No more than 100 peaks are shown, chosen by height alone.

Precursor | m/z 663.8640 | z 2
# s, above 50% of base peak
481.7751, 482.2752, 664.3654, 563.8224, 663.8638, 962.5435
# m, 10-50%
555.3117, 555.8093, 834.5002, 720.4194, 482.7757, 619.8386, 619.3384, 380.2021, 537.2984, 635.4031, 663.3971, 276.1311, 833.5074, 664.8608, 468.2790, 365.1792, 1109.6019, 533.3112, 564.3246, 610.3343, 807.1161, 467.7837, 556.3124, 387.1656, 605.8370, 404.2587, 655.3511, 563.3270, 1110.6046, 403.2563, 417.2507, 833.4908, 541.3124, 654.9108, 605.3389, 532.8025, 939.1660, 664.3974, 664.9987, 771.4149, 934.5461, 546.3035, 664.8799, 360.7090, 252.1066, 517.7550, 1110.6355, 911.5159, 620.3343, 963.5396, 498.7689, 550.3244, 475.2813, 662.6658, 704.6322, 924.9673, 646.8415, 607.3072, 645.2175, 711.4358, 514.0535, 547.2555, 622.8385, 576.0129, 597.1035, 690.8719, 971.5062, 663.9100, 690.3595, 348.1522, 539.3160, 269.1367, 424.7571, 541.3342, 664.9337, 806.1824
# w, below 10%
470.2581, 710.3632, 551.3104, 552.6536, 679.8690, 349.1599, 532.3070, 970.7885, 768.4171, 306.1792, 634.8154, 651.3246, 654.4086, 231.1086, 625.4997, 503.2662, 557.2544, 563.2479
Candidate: GGHKLGLGLEFQA
Confidence: 99%
Modified residues: none
Molecular formula: C60H95N17O17
Error: +3.2 ppm
Bonds covered: 7 of 12
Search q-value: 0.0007
From protein: Non-selective voltage-gated ion channel VDAC1 (Vdac1, Q60932)
Protein positions: 284-296
Neutral mass: 1325.713 Da
Stretches of unproven order: G1-H3, L5-G8
Assignments:
m/z 252.1066: b3+
m/z 348.1522: y3-NH3+
m/z 360.7090: b8++
m/z 365.1792: y3+
m/z 380.2021: b4+
m/z 417.2507: b9++
m/z 475.2813: b5-H2O+
m/z 481.7751: b10++
m/z 482.2752: b10++ iso1
m/z 482.7757: b10++ iso2
m/z 532.3070: b6-H2O+
m/z 546.3035: b11-H2O++
m/z 555.3117: b11++
m/z 555.8093: b11++ iso1
m/z 556.3124: b11++ iso2
m/z 607.3072: y5+
m/z 610.3343: b12-H2O++
m/z 619.3384: b12++
m/z 619.8386: b12++ iso1
m/z 655.3511: precursor-NH3++
m/z 663.8638: precursor++
m/z 664.3654: precursor++ iso1
m/z 664.8608: precursor++ iso2
m/z 720.4194: b8+
m/z 833.5074: b9+
m/z 934.5461: a10+
m/z 962.5435: b10+
m/z 963.5396: b10+ iso1
m/z 1109.6019: b11+
m/z 1110.6046: b11+ iso1

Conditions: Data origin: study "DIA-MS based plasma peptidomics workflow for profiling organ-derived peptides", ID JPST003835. In terms of species, the sample is from Mus musculus. The sample: material: kidney; extract: endogenous peptide extract. Note that the peptides were measured with no protease digestion. Spectrometer: timsTOF HT.